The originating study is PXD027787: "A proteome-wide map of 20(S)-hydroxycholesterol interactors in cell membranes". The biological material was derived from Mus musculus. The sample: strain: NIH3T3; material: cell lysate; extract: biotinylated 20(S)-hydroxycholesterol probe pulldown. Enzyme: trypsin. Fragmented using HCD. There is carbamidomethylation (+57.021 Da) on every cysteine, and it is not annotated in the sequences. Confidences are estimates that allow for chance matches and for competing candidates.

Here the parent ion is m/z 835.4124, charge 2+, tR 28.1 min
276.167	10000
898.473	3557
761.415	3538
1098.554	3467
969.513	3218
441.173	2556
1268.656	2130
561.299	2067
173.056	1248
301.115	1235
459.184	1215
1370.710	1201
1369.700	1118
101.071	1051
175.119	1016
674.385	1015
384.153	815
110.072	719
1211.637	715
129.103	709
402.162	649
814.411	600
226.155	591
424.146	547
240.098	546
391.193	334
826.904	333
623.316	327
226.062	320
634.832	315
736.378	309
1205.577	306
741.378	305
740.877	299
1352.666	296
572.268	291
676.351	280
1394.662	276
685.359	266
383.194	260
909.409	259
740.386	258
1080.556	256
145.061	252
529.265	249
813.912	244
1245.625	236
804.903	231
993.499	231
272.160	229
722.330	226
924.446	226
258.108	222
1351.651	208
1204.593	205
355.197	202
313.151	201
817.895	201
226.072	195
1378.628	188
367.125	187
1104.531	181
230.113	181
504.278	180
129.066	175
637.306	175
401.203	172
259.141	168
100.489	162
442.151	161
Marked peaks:
175.119,y1
276.167,y2
391.193,y3
504.278,y4
561.299,y5
674.385,y6
761.415,y7
898.473,y8
969.513,y9
1098.554,y10
1211.637,y11
1268.656,y12
634.832,y12(2+)
1369.700,y13
685.359,y13(2+)
173.056,b1
301.115,b2
402.162,b3
459.184,b4
572.268,b5
909.409,b8
1394.662,b13
259.141,y2-17
676.351,y13-18(2+)
740.386,y14-18(2+)
740.877,y14-17(2+)
384.153,b3-18
441.173,b4-18
145.061,a1
826.904,prec-17(2+)
230.113,internal QT
272.160,internal TGL
401.203,internal TGLE
101.071,Q immonium
110.072,H immonium
741.378,y14-17(2+) iso1
1370.710,y13 iso1
Proposed peptide: (+43.01)-EQTGLEAHSLGLDTR
Posterior probability: 90%
Elemental formula: C68H112N22O27
Share of listed intensity explained: 83%
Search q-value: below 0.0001
Measured neutral mass: 1668.810 Da
Stretches of unproven order: none